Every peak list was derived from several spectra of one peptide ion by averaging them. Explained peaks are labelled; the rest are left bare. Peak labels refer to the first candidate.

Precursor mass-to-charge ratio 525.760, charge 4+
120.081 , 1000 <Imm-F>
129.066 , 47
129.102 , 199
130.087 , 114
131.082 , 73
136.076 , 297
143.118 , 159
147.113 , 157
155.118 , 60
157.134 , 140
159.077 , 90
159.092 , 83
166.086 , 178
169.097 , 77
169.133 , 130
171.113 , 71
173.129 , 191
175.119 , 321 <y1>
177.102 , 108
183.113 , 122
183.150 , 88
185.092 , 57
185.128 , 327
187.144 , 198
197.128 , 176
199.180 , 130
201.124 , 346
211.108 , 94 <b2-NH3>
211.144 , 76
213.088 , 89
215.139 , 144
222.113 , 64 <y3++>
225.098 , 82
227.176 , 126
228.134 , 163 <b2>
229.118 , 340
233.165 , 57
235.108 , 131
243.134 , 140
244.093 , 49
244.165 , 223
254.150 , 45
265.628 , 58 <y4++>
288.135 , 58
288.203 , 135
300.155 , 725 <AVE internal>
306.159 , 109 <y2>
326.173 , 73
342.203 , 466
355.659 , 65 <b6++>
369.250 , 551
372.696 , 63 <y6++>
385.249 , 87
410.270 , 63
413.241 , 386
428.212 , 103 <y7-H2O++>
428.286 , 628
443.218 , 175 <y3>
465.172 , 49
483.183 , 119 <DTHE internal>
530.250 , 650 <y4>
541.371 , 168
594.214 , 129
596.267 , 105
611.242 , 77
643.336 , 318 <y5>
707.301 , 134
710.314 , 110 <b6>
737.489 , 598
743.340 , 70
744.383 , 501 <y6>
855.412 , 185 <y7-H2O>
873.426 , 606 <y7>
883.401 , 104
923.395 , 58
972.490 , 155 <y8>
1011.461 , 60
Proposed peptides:
* VQDTHELFSAVETLSHMR (0.99)
Modifications: none
Monoisotopic mass: 2099.0106 Da
Protein match: Peptidyl-lysine N-acetyltransferase PatZ (patZ, P76594)

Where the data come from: Sampled organism(s): Escherichia coli. The experiment used HCD for fragmentation.